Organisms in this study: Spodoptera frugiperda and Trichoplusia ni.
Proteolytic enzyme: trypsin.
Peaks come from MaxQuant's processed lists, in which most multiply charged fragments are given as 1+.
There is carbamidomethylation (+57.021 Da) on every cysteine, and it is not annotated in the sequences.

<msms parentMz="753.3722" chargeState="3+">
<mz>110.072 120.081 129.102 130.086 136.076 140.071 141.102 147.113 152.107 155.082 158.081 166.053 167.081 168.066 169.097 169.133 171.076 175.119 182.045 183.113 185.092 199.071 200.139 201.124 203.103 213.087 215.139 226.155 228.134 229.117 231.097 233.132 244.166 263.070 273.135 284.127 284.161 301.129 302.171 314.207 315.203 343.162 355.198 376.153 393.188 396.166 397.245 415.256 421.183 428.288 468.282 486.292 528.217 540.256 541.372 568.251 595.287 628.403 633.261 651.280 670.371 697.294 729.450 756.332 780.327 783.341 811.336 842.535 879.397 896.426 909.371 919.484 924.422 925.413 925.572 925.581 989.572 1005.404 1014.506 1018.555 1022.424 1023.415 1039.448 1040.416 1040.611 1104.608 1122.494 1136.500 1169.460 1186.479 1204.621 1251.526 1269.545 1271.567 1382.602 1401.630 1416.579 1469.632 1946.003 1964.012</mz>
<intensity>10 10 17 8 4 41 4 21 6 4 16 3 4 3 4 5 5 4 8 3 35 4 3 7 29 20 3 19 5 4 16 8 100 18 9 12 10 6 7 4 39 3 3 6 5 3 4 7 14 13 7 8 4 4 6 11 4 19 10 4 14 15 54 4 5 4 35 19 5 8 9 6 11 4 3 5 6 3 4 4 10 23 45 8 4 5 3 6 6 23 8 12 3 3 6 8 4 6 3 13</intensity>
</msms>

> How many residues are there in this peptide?
Number of residues: 20.

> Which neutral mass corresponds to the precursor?
Neutral mass = 3 × (m/z − 1.00728) = 2257.095 Da.

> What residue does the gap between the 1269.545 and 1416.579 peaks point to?
The spacing of 147.034 matches methionine (M) with oxidation, whose residue mass is 147.035.

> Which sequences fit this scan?
ETPGEHFENLDM(+15.99)ITSLLAPK
Reliability: firm, 99%

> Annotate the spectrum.
y1 (147.113), y2 (244.166), y3 (315.203), y4 (428.288), y5 (541.372), y6 (628.403), y7 (729.450), y8 (842.535), y9 (989.572), y18^2+ (1014.506), b2 (231.097), b6 (651.280), b11 (1269.545), b12 (1416.579), y1-H2O (129.102), y1-NH3 (130.086), y2-H2O (226.155), y9-CH4SO (925.572), y18-CH4SO (1964.012), b2-H2O (213.087), b6-H2O (633.261), b7-H2O (780.327), b8-H2O (909.371), b9-H2O (1023.415), b10-H2O (1136.500), b11-H2O (1251.526), b13-H2O^2+ (756.332), a2 (203.103), internal AP-CO (141.102), internal PG (155.082), internal AP (169.097), internal SL-H2O (183.113), internal NL-CO (200.139), internal SL (201.124), internal IT (215.139), internal NL (228.134), internal LD (229.117), internal DM(+15.99) (263.070), internal ITS-H2O (284.161), internal ITS (302.171), internal SLL (314.207), internal NLD (343.162), internal LDM(+15.99) (376.153), internal ITSL (415.256), internal PGEH (421.183), internal HFEN (528.217), internal PGEHF (568.251), internal PGEHFE (697.294), imm. H (110.072), imm. F (120.081)

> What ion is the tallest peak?
The annotation at m/z 244.166 is y2, which stands for the last 2 residues (PK), charge 1+.